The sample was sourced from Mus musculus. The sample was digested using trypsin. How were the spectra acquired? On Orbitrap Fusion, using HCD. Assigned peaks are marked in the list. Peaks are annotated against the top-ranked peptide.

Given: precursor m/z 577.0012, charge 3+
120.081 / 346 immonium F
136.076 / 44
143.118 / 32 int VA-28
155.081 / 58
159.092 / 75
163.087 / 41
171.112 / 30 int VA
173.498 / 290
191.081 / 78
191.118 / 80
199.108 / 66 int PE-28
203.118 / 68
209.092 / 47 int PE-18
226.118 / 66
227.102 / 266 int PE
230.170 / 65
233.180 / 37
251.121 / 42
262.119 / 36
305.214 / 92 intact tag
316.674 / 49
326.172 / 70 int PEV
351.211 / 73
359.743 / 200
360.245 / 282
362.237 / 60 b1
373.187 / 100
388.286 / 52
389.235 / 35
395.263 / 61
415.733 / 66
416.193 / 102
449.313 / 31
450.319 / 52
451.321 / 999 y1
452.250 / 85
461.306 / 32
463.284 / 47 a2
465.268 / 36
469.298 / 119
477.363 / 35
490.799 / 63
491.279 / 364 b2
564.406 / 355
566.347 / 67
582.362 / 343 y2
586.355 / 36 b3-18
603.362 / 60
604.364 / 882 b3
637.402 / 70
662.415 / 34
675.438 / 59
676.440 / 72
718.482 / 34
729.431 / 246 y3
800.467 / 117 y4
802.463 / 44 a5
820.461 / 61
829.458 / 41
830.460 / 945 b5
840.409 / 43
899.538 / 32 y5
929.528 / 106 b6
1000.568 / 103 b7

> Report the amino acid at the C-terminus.
Lysine, symbol K.

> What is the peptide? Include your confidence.
1. [TMTpro]-GEIPEVAFMK[TMTpro]: 0.99

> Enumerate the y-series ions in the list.
y1, y2, y3, y4 and y5.